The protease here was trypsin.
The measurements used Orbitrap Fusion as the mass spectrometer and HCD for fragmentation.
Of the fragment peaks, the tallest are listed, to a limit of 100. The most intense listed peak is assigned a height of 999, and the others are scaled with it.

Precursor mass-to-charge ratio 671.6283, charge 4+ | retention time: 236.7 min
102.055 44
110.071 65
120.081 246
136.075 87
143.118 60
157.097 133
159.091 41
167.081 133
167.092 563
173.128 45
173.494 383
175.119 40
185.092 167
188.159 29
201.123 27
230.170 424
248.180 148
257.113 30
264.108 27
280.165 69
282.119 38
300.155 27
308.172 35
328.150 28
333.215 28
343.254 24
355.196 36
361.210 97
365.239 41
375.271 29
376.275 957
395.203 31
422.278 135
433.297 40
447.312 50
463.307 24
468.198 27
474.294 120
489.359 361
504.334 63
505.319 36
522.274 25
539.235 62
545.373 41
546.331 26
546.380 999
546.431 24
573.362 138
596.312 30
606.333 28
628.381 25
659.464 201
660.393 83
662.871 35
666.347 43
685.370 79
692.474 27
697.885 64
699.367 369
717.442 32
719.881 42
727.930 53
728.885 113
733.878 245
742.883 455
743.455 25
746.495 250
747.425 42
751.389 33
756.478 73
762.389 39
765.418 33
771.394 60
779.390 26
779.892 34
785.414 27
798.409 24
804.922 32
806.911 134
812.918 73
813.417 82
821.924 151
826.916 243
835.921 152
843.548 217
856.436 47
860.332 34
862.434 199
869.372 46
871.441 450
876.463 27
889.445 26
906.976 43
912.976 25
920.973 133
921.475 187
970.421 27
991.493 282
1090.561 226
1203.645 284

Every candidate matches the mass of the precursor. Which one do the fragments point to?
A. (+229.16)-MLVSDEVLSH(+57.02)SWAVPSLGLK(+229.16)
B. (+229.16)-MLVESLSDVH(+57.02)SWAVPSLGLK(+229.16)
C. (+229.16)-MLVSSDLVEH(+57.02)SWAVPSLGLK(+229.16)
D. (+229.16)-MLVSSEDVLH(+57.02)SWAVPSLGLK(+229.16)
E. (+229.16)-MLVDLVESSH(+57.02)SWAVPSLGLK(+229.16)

Candidate D: (+229.16)-MLVSSEDVLH(+57.02)SWAVPSLGLK(+229.16). b and y ions matched in the spectrum: 17 for A, 16 for B, 18 for C, 21 for D and 16 for E.

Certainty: strong
What each peak is: 102.055 is imm E | 110.071 is imm H | 157.097 is int(PS-CO) | 159.091 is imm W | 167.081 is int(PS-H2O) | 173.128 is int(SL-CO) | 185.092 is int(PS) | 201.123 is int(SL) | 230.170 is cleaved tag | 264.108 is int(H(+57.02)S-H2O) | 282.119 is int(H(+57.02)S) | 308.172 is int(LH(+57.02)) | 333.215 is a(1) | 355.196 is int(AVPS) | 361.210 is b(1) | 365.239 is y(5)-NH3 2+ | 376.275 is y(1) | 395.203 is int(LH(+57.02)S) | 422.278 is y(6) 2+ | 468.198 is int(H(+57.02)SW) | 474.294 is b(2) | 489.359 is y(2) | 539.235 is int(H(+57.02)SWA) | 545.373 is a(3) | 546.380 is y(3) | 573.362 is b(3) | 659.464 is y(4) | 660.393 is b(4) | 699.367 is b(10) 2+ | 733.878 is b(11)-H2O 2+ | 742.883 is b(11) 2+ | 746.495 is y(5) | 747.425 is b(5) | 826.916 is b(12)-H2O 2+ | 835.921 is b(12) 2+ | 843.548 is y(6) | 862.434 is b(13)-H2O 2+ | 871.441 is b(13) 2+ | 876.463 is b(6) | 920.973 is b(14) 2+ | 921.475 is b(14) 2+ iso1 | 991.493 is b(7) | 1090.561 is b(8) | 1203.645 is b(9)